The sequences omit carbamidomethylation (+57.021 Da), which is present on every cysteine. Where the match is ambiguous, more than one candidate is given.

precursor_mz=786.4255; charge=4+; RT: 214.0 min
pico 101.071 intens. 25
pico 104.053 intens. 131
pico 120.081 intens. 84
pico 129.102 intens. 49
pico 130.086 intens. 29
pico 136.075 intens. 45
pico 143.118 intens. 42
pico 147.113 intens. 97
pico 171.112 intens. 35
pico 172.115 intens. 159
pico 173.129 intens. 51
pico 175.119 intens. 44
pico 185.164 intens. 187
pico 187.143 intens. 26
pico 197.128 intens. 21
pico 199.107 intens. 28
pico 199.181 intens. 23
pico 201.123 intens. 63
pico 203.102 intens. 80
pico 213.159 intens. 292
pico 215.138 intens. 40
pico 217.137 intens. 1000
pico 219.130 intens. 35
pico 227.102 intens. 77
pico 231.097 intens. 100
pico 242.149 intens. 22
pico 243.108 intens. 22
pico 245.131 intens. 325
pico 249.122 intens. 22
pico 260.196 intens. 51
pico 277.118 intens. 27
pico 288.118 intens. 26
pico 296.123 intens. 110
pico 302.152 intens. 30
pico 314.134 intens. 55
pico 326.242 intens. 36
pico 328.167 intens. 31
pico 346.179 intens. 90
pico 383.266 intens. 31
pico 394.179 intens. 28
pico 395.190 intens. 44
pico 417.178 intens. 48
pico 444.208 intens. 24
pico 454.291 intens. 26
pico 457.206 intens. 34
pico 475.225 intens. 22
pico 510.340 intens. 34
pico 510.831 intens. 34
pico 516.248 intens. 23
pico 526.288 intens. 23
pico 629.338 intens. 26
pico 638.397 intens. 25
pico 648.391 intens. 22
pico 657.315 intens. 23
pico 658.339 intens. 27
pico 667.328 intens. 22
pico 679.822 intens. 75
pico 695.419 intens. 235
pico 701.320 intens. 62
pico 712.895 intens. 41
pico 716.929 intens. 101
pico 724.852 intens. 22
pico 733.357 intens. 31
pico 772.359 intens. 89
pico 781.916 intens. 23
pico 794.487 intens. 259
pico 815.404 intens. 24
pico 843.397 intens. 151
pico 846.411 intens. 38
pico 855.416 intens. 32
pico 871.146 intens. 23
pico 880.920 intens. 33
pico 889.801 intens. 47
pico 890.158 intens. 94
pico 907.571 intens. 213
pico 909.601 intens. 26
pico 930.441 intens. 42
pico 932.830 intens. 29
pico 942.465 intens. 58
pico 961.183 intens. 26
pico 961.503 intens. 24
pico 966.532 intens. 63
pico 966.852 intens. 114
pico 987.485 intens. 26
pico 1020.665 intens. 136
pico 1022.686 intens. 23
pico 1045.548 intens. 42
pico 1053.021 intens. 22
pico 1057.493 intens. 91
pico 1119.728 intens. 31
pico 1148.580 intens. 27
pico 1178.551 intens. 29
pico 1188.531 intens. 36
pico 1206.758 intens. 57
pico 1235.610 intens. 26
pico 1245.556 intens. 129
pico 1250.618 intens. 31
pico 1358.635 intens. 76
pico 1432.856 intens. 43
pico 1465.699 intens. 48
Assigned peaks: a2 = 217.14 | b2 = 245.13 | int. VL = 213.16 | y7 = 794.49 | y6 = 695.42 | y8 = 907.57 | int. VL-CO = 185.16 | imm. M = 104.05 | int. PES-H2O = 296.12 | y13++ = 716.93 | int. TE = 231.10 | y1 = 147.11 | b3 = 346.18 | int. TE-CO = 203.10 | int. PE = 227.10 | int. SI = 201.12 | y11 = 1206.76 | int. PES = 314.13 | y2 = 260.20 | int. SI-CO = 173.13 | y1-H2O = 129.10 | y13 = 1432.86 | int. IT = 215.14 | b16-H2O++ = 846.41 | int. VLI = 326.24 | b4-H2O = 457.21 | y4 = 510.34 | y9++ = 510.83 | b16++ = 855.42 | b3-H2O = 328.17 | y10 = 1119.73 | int. LIVG = 383.27 | y1-NH3 = 130.09 | y26+++ = 932.83 | int. PE-CO = 199.11 | y3++ = 187.14 | y8++ = 454.29 | int. TEG = 288.12 | y5 = 638.40 | imm. Q = 101.07 | b27+++ = 961.50 | precursor-NH3++++ = 781.92 | int. PESVL = 526.29 | b4 = 475.23 | int. IT-H2O = 197.13
Peptide call: MITEGGVSINHQQVTNPESVLIVGQHILK at M+1 (90%)
Formula: C137H229N39O43S; Protein: Tyrosine--tRNA ligase, mitochondrial (YARS2, Q9Y2Z4); Location: 428-456

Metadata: Organism(s): Homo sapiens. Conditions of this sample: material: cell line; strain: 59M. The proteins underwent trypsin digestion. Fragmentation technique: HCD.